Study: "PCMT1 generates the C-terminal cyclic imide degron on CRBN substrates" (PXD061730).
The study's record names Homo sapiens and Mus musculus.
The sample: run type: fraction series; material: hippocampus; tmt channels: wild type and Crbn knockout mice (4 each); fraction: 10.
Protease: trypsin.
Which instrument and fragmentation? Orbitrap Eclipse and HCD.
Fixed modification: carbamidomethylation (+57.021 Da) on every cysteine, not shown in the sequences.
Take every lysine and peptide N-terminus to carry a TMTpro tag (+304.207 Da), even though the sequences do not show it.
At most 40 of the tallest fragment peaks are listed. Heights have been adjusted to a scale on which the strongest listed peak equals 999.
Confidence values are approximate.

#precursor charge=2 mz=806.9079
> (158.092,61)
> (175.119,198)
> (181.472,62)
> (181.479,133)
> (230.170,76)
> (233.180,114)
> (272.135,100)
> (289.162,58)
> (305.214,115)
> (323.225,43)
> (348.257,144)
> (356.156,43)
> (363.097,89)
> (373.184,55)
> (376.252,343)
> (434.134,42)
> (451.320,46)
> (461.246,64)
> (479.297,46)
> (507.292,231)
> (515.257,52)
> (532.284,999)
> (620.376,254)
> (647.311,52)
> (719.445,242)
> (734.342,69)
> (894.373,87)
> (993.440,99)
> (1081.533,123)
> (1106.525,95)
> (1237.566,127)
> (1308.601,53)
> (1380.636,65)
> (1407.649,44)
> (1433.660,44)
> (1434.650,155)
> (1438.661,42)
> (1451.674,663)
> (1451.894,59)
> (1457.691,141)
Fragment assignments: 175.12 -> y1 +R, 289.16 -> y2 +N, 461.25 -> y4 +AT, 532.28 -> y5 +A, 647.31 -> y6 +D, 734.34 -> y7 +S, 894.37 -> y8 +C, 993.44 -> y9 +V, 1106.53 -> y10 +L, 1237.57 -> y11 +M, 376.25 -> b1 +A, 507.29 -> b2 +M, 620.38 -> b3 +L, 719.45 -> b4 +V, 1081.53 -> b7 +CSD, 158.09 -> y1-NH3, 272.14 -> y2-NH3, 373.18 -> y3-NH3, 515.26 -> y5-NH3, 348.26 -> a1, 479.30 -> a2, 363.10 -> int CSD, 434.13 -> int CSDA, 305.21 -> tag ion
Putative IDs:
#1 AMLVCSDAATNR 0.99
Modifications: only the fixed ones; Formula: C59[13C]7H114N18[15N]2O22S2; Precursor mass error: -1.3 ppm; Share of listed intensity explained: 68%; Cleavages seen: 10 of 11